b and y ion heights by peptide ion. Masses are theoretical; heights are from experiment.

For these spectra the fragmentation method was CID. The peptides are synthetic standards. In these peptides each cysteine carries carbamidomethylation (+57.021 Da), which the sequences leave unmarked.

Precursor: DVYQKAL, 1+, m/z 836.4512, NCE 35
331.234 -> I=0.14 y3+
378.166 -> I=0.13 b3+
459.293 -> I=0.06 y4+
506.225 -> I=0.24 b4+
622.356 -> I=0.14 y5+
634.320 -> I=0.25 b5+
705.357 -> I=1.00 b6+
721.424 -> I=0.11 y6+

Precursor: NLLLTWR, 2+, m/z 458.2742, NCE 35
175.119 -> I=0.04 y1+
228.134 -> I=0.37 b2+
341.218 -> I=0.60 b3+
361.198 -> I=0.07 y2+
401.253 -> I=0.02 y6++
555.350 -> I=0.04 b5+
575.330 -> I=0.76 y4+
688.414 -> I=1.00 y5+

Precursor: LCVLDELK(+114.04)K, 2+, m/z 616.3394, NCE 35
274.122 -> I=0.48 b2+
373.190 -> I=0.55 b3+
373.706 -> I=0.11 y5++
389.251 -> I=0.34 y2+
479.782 -> I=0.03 y7++
486.274 -> I=0.20 b4+
502.335 -> I=0.43 y3+
543.287 -> I=0.06 b8++
559.797 -> I=0.85 y8++
601.301 -> I=0.39 b5+
631.377 -> I=0.31 y4+
730.344 -> I=0.14 b6+
746.404 -> I=0.82 y5+
843.428 -> I=0.16 b7+
859.488 -> I=1.00 y6+
958.557 -> I=0.97 y7+
1085.566 -> I=0.26 b8+
1118.587 -> I=0.02 y8+

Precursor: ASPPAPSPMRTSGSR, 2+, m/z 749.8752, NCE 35
353.182 -> I=0.01 b4+
406.204 -> I=0.04 y4+
424.219 -> I=0.02 b5+
446.227 -> I=0.02 y8++
489.743 -> I=0.02 y9++
507.252 -> I=0.04 y5+
521.272 -> I=0.01 b6+
538.269 -> I=0.07 y10++
573.788 -> I=0.02 y11++
619.303 -> I=0.01 b13++
622.314 -> I=0.04 y12++
662.819 -> I=1.00 b14++
670.841 -> I=0.88 y13++
705.357 -> I=0.10 b8+
714.357 -> I=0.09 y14++
891.447 -> I=0.01 y8+
992.498 -> I=0.03 b10+
1075.531 -> I=0.04 y10+
1093.546 -> I=0.01 b11+
1237.599 -> I=0.02 b13+
1243.621 -> I=0.03 y12+
1324.631 -> I=0.07 b14+

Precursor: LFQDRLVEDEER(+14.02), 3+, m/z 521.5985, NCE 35
189.135 -> I=0.02 y1+
261.160 -> I=0.14 b2+
318.177 -> I=0.05 y2+
346.148 -> I=0.01 y5++
387.219 -> I=0.05 b6++
389.218 -> I=0.02 b3+
395.682 -> I=0.02 y6++
436.753 -> I=0.14 b7++
447.220 -> I=0.03 y3+
501.274 -> I=0.06 b8++
504.245 -> I=0.01 b4+
530.275 -> I=0.03 y8++
558.788 -> I=0.02 b9++
562.247 -> I=0.09 y4+
587.789 -> I=0.19 y9++
623.309 -> I=0.02 b10++
651.818 -> I=1.00 y10++
660.346 -> I=0.02 b5+
691.289 -> I=0.26 y5+
725.352 -> I=0.15 y11++
773.430 -> I=0.06 b6+
790.358 -> I=0.03 y6+
872.499 -> I=0.04 b7+

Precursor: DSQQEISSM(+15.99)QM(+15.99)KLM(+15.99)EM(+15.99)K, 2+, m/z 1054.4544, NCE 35
570.226 -> I=0.01 y4+
588.226 -> I=0.01 b5+
683.310 -> I=0.01 y5+
701.310 -> I=0.01 b6+
889.396 -> I=0.01 y14++
907.884 -> I=0.01 b15++
958.441 -> I=0.10 y7+
981.402 -> I=0.06 b16++
996.941 -> I=0.09 y16++
1022.410 -> I=1.00 b9+
1407.599 -> I=0.02 y11+

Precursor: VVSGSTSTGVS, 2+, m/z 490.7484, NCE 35
199.144 -> I=0.06 b2+
262.140 -> I=0.01 y3+
286.176 -> I=0.03 b3+
363.187 -> I=0.08 y4+
430.230 -> I=0.10 b5+
450.219 -> I=0.19 y5+
531.277 -> I=0.25 b6+
551.267 -> I=0.16 y6+
618.309 -> I=0.09 b7+
695.321 -> I=0.03 y8+
719.357 -> I=0.06 b8+
776.378 -> I=0.14 b9+
782.353 -> I=0.10 y9+
875.447 -> I=1.00 b10+

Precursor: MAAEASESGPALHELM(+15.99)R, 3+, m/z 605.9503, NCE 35
175.119 -> I=0.02 y1+
203.085 -> I=0.05 b2+
274.122 -> I=0.05 b3+
403.165 -> I=0.05 b4+
474.202 -> I=0.05 b5+
491.761 -> I=0.04 y8++
520.271 -> I=0.08 y9++
561.234 -> I=0.02 b6+
563.787 -> I=0.08 y10++
564.281 -> I=0.08 y4+
628.309 -> I=0.10 y11++
671.825 -> I=0.42 y12++
690.276 -> I=0.02 b7+
701.340 -> I=0.01 y5+
707.343 -> I=0.47 y13++
771.865 -> I=0.30 y14++
777.308 -> I=0.02 b8+
807.383 -> I=1.00 y15++
834.330 -> I=0.03 b9+
842.902 -> I=0.30 y16++